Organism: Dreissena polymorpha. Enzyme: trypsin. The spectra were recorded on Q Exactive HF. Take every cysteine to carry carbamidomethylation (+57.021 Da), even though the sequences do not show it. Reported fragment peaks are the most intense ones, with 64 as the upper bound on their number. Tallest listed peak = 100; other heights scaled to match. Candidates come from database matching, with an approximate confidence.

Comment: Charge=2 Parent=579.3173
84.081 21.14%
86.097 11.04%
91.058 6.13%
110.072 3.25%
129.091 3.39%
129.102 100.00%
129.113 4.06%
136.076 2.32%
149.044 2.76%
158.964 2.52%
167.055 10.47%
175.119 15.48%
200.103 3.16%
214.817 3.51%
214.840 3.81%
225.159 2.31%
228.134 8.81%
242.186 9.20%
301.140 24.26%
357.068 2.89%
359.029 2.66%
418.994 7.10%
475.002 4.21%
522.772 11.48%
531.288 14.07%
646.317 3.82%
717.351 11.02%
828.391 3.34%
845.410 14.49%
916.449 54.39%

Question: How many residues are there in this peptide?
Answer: It contains 10 residues.

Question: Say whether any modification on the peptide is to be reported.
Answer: Nope.

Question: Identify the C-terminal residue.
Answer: Arginine [R].

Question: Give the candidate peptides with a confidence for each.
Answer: LKAQADNLER, probability 99%

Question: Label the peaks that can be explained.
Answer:
84.081	Imm-K-NH3
86.097	Imm-L/I
129.113	Imm-R
175.119	y1+
200.103	internal AQ
225.159	b2-NH3+
228.134	internal NL
242.186	b2+
522.772	y9++
531.288	y4+
646.317	y5+
717.351	y6+
828.391	y7-NH3+
845.410	y7+
916.449	y8+

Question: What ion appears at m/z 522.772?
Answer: The peak at m/z 522.772 is y9++: the last 9 residues (KAQADNLER), charge 2+.

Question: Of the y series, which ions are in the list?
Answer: y1, y4, y5, y6, y7, y8 and y9.